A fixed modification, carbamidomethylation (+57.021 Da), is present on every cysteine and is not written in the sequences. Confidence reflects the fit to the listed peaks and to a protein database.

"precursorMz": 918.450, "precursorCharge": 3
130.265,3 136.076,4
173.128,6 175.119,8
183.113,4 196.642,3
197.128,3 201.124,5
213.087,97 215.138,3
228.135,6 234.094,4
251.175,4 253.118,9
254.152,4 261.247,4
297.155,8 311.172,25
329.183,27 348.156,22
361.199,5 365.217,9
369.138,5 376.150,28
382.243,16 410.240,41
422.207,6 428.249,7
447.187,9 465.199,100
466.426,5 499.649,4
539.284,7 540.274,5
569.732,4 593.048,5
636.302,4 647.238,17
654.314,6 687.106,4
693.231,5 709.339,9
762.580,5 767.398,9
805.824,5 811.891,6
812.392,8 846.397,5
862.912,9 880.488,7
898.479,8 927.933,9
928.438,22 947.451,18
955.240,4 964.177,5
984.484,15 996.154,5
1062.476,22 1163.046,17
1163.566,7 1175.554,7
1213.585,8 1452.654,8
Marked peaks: 175.119 -> y1; 361.199 -> y2; 709.339 -> y5; 846.397 -> y6; 947.451 -> y7; 1062.476 -> y8; 1175.554 -> y9; 1452.654 -> y11; 811.891 -> y13++; 927.933 -> y15++; 984.484 -> y16++; 1163.046 -> y19++; 228.135 -> b3; 329.183 -> b4; 428.249 -> b5; 898.479 -> b9; 311.172 -> b4-H2O; 410.240 -> b5-H2O; 539.284 -> b6-H2O; 654.314 -> b7-H2O; 767.398 -> b8-H2O; 880.488 -> b9-H2O; 136.076 -> Y immonium; 812.392 -> y13++ isotope; 928.438 -> y15++ isotope
Ranked matches:
* GGLTVEDLIMTGINYLDTHSNFWR via the M+1 peak, 90%
Modified residues: none | Matched intensity: 40% | Backbone bonds with an ion: 14 of 23

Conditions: Sample origin: Homo sapiens. The enzyme used for digestion was trypsin. Fragmentation was done with HCD.